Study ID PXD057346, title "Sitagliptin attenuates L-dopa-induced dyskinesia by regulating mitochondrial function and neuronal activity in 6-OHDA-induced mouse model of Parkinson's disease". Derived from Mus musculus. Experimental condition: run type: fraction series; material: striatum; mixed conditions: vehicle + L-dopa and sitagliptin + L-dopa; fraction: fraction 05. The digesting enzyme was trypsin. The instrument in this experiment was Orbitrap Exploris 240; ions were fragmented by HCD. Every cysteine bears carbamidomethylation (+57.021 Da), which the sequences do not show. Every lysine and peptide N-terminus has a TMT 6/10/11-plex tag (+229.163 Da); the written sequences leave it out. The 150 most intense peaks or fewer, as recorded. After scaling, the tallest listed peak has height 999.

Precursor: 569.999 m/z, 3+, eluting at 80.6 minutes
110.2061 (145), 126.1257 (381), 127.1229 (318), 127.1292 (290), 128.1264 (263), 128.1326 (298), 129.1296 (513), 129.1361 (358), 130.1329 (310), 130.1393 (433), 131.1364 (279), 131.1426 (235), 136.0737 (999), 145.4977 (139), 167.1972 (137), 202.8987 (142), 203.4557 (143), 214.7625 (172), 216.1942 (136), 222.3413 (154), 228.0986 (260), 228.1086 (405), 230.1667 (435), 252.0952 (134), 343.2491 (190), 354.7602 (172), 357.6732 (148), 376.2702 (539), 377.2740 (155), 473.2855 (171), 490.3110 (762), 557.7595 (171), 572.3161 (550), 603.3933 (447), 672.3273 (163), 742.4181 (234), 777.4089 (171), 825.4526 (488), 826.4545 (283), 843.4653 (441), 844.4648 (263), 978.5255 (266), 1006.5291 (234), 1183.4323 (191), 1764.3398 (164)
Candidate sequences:
* LGGDLGTYVINK	high
Chemical formula: C72[13C]8H132N16[15N]2O22; Monoisotopic mass: 1706.9973 Da; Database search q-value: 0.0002; Protein match: Frataxin, mitochondrial (Fxn, O35943); Position in protein: 133-144; Taxon: Mus musculus; Neutral mass: 1706.975 Da; Order taken from the database: G2-D4, L5-G6
Assigned peaks: [(126.1257, "reporter ion"), (127.1229, "reporter ion"), (127.1292, "reporter ion"), (128.1264, "reporter ion"), (128.1326, "reporter ion"), (129.1296, "reporter ion"), (129.1361, "reporter ion"), (130.1329, "reporter ion"), (130.1393, "reporter ion"), (131.1364, "reporter ion"), (131.1426, "reporter ion"), (136.0737, "Imm-Y"), (230.1667, "cleaved tag"), (343.2491, "b(1)"), (376.2702, "y(1)"), (377.2740, "y(1) 13C"), (473.2855, "y(2)-17"), (490.3110, "y(2)"), (572.3161, "b(4)"), (603.3933, "y(3)"), (742.4181, "b(6)"), (825.4526, "b(7)-18"), (826.4545, "b(7)-18 13C"), (843.4653, "b(7)"), (844.4648, "b(7) 13C"), (978.5255, "a(8)"), (1006.5291, "b(8)")]